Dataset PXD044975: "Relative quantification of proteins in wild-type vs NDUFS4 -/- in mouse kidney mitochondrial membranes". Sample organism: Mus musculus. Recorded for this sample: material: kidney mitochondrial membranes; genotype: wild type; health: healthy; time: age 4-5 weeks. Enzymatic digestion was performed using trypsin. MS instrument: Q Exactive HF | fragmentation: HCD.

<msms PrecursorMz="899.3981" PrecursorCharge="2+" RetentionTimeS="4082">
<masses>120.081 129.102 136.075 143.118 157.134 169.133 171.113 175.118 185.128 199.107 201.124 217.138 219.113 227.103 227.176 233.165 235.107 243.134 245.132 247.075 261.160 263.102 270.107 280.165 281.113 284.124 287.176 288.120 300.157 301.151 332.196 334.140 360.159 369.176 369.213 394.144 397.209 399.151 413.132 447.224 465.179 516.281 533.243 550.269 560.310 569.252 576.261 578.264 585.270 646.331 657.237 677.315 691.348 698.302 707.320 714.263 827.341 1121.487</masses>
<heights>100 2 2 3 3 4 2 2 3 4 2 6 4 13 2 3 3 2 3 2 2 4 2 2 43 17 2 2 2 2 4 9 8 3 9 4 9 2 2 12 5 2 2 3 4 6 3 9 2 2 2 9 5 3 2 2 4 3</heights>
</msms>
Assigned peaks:
| m/z | ion |
|---|---|
| 120.081 | imm. F |
| 143.118 | int GI-CO |
| 157.134 | int AI-CO |
| 171.113 | int GI |
| 185.128 | int AI |
| 199.107 | int PE-CO |
| 217.138 | a2 |
| 219.113 | int FA |
| 227.103 | int PE |
| 233.165 | int IF-CO |
| 243.134 | int IE |
| 245.132 | b2 |
| 247.075 | int MD |
| 261.160 | int IF |
| 263.102 | y2-H2O |
| 270.107 | int GDP |
| 281.113 | y2 |
| 284.124 | int PEG |
| 300.157 | int EGI |
| 332.196 | int FAI |
| 334.140 | int DFA |
| 360.159 | b3 |
| 394.144 | int MDF |
| 397.209 | int PEGI |
| 399.151 | int EGDP |
| 447.224 | int DFAI |
| 465.179 | int MDFA |
| 550.269 | a5 |
| 578.264 | b5 |
| 677.315 | y6 |
| 691.348 | b6 |
| 1121.487 | b10 |
Hits:
#1 LMDFAIEEGDPEGIFD (prob. 80%)
Observed mass: 1796.782 Da